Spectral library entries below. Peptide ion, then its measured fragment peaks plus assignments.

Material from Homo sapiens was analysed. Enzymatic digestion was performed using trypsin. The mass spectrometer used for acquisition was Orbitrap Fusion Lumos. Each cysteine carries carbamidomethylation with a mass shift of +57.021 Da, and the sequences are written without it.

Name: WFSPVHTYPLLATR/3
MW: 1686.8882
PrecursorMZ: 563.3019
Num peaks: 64
147.112 32
157.134 16
158.092 49 y1-NH3
159.091 93 W immonium
169.133 44
170.060 86
175.119 55 y1
178.194 100
183.150 18
185.165 39
197.128 47
199.180 46
201.124 16
213.160 15
227.175 35
234.127 21
245.076 16
247.074 18
254.110 16
288.203 55
289.133 61
292.130 20
299.172 19
300.120 19
306.159 28 a2
348.120 15
396.163 17
456.772 55
460.293 19 y4
488.298 17
509.248 16
527.294 25 y9-H2O²⁺
536.302 41 y9²⁺
537.316 21
572.349 32
573.356 36
603.329 18
634.363 33 y11²⁺
662.314 19
670.425 100 y6
674.347 21
677.882 28 y12²⁺
678.378 35 y12²⁺ 13C
696.356 27
715.416 30
716.415 59
742.911 18 y13-NH3²⁺
751.406 20 y13²⁺
770.391 16
787.421 34
815.471 37 y7-H2O
824.437 25
833.482 45 y7
837.436 16
876.423 22
899.439 19
900.507 20
911.523 20
912.527 65
930.503 18
934.532 64 y8
1001.439 26
1071.581 24 y9
1072.598 16
Assignment confidence: 99%